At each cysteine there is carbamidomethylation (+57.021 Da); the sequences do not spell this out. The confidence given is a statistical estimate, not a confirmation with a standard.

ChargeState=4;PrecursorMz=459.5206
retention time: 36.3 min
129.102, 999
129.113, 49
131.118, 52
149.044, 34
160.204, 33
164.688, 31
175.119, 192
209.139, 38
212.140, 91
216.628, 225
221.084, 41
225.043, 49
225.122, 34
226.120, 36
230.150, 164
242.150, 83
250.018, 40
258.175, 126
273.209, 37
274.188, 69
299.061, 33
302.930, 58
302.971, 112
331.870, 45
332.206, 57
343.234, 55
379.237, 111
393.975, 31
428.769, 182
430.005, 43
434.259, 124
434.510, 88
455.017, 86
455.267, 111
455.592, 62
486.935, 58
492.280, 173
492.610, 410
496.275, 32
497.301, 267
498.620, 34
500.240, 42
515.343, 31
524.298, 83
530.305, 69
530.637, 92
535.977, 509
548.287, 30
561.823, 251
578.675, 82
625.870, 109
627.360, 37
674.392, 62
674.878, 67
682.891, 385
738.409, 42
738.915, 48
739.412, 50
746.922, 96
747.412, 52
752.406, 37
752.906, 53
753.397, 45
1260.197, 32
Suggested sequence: TKLQNKEHVIEALRR (99%)
Modified residues: none; Calculated monoisotopic mass: 1834.0537 Da; Precursor mass error: -0.2 ppm; Backbone bonds with an ion: 11 of 14; Taxon: Homo sapiens; Neutral mass: 1834.053 Da
Labelled peaks: 535.977 -> y13³⁺ | 682.891 -> y11²⁺ | 497.301 -> y8²⁺ | 561.823 -> y9²⁺ | 175.119 -> y1 | 428.769 -> y7²⁺ | 230.150 -> b2 | 258.175 -> y4²⁺ | 434.259 -> y14⁴⁺ | 379.237 -> y6²⁺ | 455.267 -> prec-NH3⁴⁺ | 625.870 -> y10²⁺ | 746.922 -> y12²⁺ | 212.140 -> b2-H2O | 434.510 -> y14⁴⁺ M+1 | 455.017 -> prec-H2O⁴⁺ | 242.150 -> LQ internal | 578.675 -> y14³⁺ | 455.592 -> y11³⁺ | 343.234 -> b3 | 739.412 -> y12-NH3²⁺ M+2 | 129.113 -> Imm-R | 738.915 -> y12-NH3²⁺ M+1 | 331.870 -> y8³⁺ | 738.409 -> y12-NH3²⁺ | 627.360 -> y5-NH3 | 515.343 -> y4

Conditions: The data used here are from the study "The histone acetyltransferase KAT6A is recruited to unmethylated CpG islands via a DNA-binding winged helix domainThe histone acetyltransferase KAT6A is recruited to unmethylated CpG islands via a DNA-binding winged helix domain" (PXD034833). Organism of origin: Homo sapiens. Sample details: strain: HEK293; material: cells; extract: FLAG immunoprecipitation. The protein sample was treated with trypsin for digestion. Acquisition: HCD on Q Exactive HF.